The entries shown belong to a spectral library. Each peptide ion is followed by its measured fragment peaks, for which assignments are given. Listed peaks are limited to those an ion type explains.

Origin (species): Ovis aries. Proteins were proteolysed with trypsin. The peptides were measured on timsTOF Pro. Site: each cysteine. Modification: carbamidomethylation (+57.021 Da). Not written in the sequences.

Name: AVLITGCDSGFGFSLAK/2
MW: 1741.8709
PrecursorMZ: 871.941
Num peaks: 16
284.198 100 b3
348.192 35 int FSL
397.280 19 b4
418.272 18 y4
498.328 16 b5
537.349 7 b6-H2O
555.347 8 b6
622.368 8 y6
673.815 18 y13²⁺
721.345 12 y14-H2O²⁺
786.887 9 y15²⁺
787.387 12 y15²⁺ isotope
1028.506 20 y10
1245.562 35 y12
1346.598 48 y13
1459.687 18 y14
Confidence: 99%

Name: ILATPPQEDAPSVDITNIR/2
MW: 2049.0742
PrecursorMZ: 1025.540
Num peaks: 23
298.207 2 b3
381.251 7 b4-H2O
399.264 9 b4
478.301 2 b5-H2O
496.314 9 b5
503.297 9 y4
575.359 3 b6-H2O
593.355 3 b6
616.379 11 y5
731.392 3 y6
826.416 100 y15²⁺
832.458 2 b8-H2O
850.456 5 b8
876.942 12 y16²⁺
877.443 15 y16²⁺ isotope
903.451 2 y17-H2O²⁺
959.995 3 y18-H2O²⁺
965.489 2 b9
1014.560 10 y9
1016.532 23 parent-H2O²⁺
1085.590 7 y10
1200.632 4 y11
1651.841 8 y15
Confidence: 99%